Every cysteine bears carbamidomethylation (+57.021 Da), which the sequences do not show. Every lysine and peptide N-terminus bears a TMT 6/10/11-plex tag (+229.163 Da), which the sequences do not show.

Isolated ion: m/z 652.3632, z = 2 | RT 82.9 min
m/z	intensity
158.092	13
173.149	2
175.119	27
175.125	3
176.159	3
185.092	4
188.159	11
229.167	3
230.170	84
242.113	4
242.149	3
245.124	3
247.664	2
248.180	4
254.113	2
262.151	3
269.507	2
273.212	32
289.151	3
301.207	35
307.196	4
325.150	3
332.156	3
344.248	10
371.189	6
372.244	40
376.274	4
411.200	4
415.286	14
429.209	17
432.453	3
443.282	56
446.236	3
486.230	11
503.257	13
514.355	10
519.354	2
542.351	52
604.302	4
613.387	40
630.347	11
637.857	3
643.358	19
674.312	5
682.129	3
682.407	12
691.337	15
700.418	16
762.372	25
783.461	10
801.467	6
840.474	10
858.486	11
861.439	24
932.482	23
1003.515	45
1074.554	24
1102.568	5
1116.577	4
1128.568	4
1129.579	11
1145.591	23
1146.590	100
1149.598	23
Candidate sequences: {"AAAVASTGPSSR": "99%"}
PTMs: only the fixed ones | Theoretical neutral mass: 1302.7095 Da | Precursor error: +1.8 ppm | Bond coverage: 10 of 11 | Source protein: Microtubule-associated protein 4 (MAP4, P27816) | Protein positions: 813-824 | Taxon: Homo sapiens | Measured neutral mass: 1302.712 Da | Peptide ends: one end was not made by the enzyme
Marked peaks: 175.12 [y1], 262.15 [y2], 446.24 [y4], 503.26 [y5], 604.30 [y6], 691.34 [y7], 762.37 [y8], 861.44 [y9], 932.48 [y10], 1003.52 [y11], 301.21 [b1], 372.24 [b2], 443.28 [b3], 542.35 [b4], 613.39 [b5], 700.42 [b6], 801.47 [b7], 858.49 [b8], 158.09 [y1-NH3], 245.12 [y2-NH3], 332.16 [y3-NH3], 429.21 [y4-NH3], 486.23 [y5-NH3], 674.31 [y7-NH3], 682.41 [b6-H2O], 783.46 [b7-H2O], 840.47 [b8-H2O], 273.21 [a1], 344.25 [a2], 415.29 [a3], 514.36 [a4], 643.36 [p-H2O^2], 185.09 [PS internal], 242.11 [GPS internal], 242.15 [AAV internal], 230.17 [tag ion]

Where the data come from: Biological source: Homo sapiens. Conditions of this sample: material: lung tissue; clinical group: never-smoker lung adenocarcinoma without EGFR or ALK alteration; extract: tryptic peptides, high-pH reversed-phase fraction, global proteome; fraction: 12. Proteolytic enzyme: trypsin. Precursors were fragmented using HCD; instrument: Q Exactive.